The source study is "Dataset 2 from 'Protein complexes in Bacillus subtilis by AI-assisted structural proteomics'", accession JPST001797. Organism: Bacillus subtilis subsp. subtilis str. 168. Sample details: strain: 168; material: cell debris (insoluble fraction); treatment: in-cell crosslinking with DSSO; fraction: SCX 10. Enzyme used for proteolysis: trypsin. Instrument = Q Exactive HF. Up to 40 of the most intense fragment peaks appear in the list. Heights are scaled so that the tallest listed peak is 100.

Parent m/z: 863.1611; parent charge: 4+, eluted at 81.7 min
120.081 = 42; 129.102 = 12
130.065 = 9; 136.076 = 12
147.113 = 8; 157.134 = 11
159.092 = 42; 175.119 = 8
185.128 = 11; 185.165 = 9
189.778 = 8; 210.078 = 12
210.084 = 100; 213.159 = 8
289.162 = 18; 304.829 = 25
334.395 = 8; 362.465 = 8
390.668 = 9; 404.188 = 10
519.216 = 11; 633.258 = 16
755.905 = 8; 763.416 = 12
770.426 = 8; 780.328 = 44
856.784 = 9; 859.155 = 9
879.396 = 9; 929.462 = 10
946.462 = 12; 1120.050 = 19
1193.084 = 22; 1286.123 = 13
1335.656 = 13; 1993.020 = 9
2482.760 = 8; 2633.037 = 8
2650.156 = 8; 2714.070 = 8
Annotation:
175.119: y1 +R
289.162: y3 +GG
404.188: y4 +N(+0.98)
519.216: y5 +D
633.258: y6 +N
780.328: y7 +F
390.668: y7++
879.396: y8 +V
185.128: b2 +IA
1193.084: b22++
1286.123: b23++ +W
1335.656: b24++ +V
157.134: a2
185.165: internal VI-CO
213.159: internal VI
120.081: immonium F
136.076: immonium Y
159.092: immonium W
Possible identities:
#1 IAGVIDKDATFGIYENTDKGEFWVFNDN(+0.98)GGR 0.90
Mods: deamidation on N28
Elemental formula: C155H225N39O51
Calculated monoisotopic mass: 3448.6212 Da
Precursor mass error: -1.7 ppm
Explained intensity: 49%
Backbone bonds with an ion: 9 of 30
Protein match: Iron(3+)-hydroxamate-binding protein YxeB (yxeB, P54941)
Position in protein: 178-208